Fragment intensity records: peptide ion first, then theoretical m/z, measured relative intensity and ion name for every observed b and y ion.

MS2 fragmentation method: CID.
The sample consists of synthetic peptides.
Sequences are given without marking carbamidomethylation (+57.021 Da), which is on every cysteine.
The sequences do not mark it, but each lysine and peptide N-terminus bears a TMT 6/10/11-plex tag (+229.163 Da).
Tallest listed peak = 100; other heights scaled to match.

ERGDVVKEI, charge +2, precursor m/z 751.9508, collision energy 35
359.213/4 (b1) | 515.314/12 (b2) |
572.335/27 (b3) | 618.402/13 (y3) |
621.882/40 (b7^2) | 686.403/100 (b8^2) |
687.362/68 (b4) | 717.471/8 (y4) |
786.431/5 (b5) | 816.539/58 (y5) |
885.499/8 (b6) | 931.566/3 (y6) |
988.588/18 (y7) | 1144.689/2 (y8)

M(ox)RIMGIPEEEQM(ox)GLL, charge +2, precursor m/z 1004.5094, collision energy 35
777.431/9 (b4) | 780.392/9 (b11^2) |
853.909/18 (b12^2) | 882.420/27 (b13^2) |
938.962/73 (b14^2) | 947.537/100 (b6) |
964.429/36 (y8) | 1061.482/64 (y9) |
1173.632/9 (b8) | 1302.675/9 (b9)

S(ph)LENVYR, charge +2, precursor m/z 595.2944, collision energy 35
175.119/24 (y1) | 276.150/1 (y4^2) |
338.182/42 (y2) | 397.169/33 (b1) |
437.251/28 (y3) | 510.253/5 (b2) |
551.294/100 (y4) | 639.295/44 (b3) |
680.336/27 (y5) | 753.338/26 (b4) |
793.420/89 (y6) | 852.407/61 (b5) |
1015.470/44 (b6)

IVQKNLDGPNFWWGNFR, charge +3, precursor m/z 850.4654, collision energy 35
343.254/5 (b1) | 442.323/3 (b2) |
464.323/3 (b4^2) | 493.252/4 (y4) |
521.345/10 (b5^2) | 563.765/5 (y8^2) |
570.381/3 (b3) | 577.887/6 (b6^2) |
635.400/100 (b7^2) | 663.911/5 (b8^2) |
679.331/6 (y5) | 712.437/2 (b9^2) |
754.857/4 (y12^2) | 769.459/9 (b10^2) |
811.879/2 (y13^2) | 865.410/5 (y6) |
927.639/8 (b4) | 936.033/7 (b12^2) |
990.508/3 (y14^2) | 1012.479/6 (y7) |
1029.072/2 (b13^2) | 1041.682/2 (b5) |
1054.537/3 (y15^2) | 1057.583/1 (b14^2) |
1104.071/13 (y16^2) | 1114.604/7 (b15^2) |
1126.522/1 (y8) | 1154.766/1 (b6) |
1188.139/6 (b16^2) | 1223.574/4 (y9) |
1269.793/4 (b7) | 1280.596/58 (y10) |
1395.623/4 (y11) | 1508.707/1 (y12)

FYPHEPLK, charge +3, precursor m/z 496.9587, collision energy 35
377.239/34 (b1) | 452.232/66 (b5^2) |
500.758/11 (b6^2) | 540.302/100 (b2) |
557.300/5 (b7^2) | 586.413/71 (y3) |
637.355/46 (b3) | 715.455/26 (y4) |
774.414/30 (b4) | 852.514/2 (y5) |
903.456/28 (b5)